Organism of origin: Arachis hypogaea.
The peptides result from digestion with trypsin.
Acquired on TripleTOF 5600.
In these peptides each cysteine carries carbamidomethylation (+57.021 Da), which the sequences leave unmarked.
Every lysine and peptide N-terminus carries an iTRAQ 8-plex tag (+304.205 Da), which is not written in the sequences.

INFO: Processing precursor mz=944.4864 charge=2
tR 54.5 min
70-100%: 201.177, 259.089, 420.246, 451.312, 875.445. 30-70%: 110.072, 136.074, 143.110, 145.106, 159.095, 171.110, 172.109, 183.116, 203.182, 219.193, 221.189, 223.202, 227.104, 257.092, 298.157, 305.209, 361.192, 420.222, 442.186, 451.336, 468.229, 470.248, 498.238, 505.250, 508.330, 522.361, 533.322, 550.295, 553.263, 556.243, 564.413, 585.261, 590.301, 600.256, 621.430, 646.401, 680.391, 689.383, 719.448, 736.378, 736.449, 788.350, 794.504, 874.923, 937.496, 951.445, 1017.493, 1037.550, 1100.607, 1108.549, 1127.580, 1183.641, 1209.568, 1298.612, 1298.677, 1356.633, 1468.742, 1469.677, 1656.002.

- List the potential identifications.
  DIFQEVFDTQWR - 0.99

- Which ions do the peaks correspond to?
  361.192 y2 | 590.301 y4 | 1468.742 y11 | 420.246 b1 | 533.322 b2 | 680.391 b3 | 937.496 b5 | 1183.641 b7 | 1298.677 b8

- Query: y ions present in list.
  y2, y4 and y11.

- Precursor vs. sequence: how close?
  Computed m/z 944.4808, giving +6.0 ppm error.

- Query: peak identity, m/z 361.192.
  The peak at m/z 361.192 belongs to y2, i.e. the last 2 residues (WR), charge 1+.

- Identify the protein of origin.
  Isocitrate dehydrogenase [NADP] (Ahy_A07g036106, A0A445CF97), residues 227 to 238; number of other genes with the same peptide: 1.